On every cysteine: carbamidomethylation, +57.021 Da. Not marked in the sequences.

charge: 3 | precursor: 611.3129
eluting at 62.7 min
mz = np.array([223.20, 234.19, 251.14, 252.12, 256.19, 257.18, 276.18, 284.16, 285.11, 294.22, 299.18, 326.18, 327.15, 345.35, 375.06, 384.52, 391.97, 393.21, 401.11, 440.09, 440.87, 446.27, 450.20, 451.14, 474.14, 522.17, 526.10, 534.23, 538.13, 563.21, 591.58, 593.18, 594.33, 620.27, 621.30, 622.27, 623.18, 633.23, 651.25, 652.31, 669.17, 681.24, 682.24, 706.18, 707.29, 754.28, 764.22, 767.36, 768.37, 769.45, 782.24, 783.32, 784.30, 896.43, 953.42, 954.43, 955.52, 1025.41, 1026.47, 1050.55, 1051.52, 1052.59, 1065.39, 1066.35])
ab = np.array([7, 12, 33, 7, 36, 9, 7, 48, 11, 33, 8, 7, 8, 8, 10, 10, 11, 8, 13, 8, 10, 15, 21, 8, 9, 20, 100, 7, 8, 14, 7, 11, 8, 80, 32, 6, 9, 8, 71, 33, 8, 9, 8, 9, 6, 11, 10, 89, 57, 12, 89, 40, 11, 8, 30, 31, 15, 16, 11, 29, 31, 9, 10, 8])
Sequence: LHN[Deamidated]GVEMPWFGLGVFK [fairly confident, 95%]
PTMs: deamidation on N3
Chemical formula: C88H126N20O21S
Intensity explained: 64%
Bond coverage: 10 of 15
Source protein: Glyoxal reductase (yvgN, O32210)
Location: 11-26
Organism: Bacillus subtilis
Neutral mass: 1830.917 Da
Order not shown by the fragments: L1-H2, N3-V5, G13-V14, F15-K16
Labelled peaks: 294.22: y2, 450.20: y4, 563.21: y5, 620.27: y6, 767.36: y7, 953.42: y8, 1050.55: y9, 526.10: y9++, 591.58: y10++, 251.14: b2, 522.17: b5, 651.25: b6, 326.18: b6++, 782.24: b7, 440.09: b8++, 1065.39: b9, 276.18: y2-H2O, 633.23: b6-H2O, 764.22: b7-H2O, 223.20: a2, 754.28: a7, 451.14: y4 iso1, 621.30: y6 iso1, 652.31: b6 iso1, 768.37: y7 iso1, 783.32: b7 iso1

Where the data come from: In terms of species, the sample is from Bacillus subtilis subsp. subtilis NCIB 3610 = ATCC 6051 = DSM 10. Experimental condition: strain: NCIB 3610; material: pellicle biofilm cells; time: 28 h. Proteins were digested with trypsin. Fragmented using HCD. Fragment tolerance: 0.5 m/z.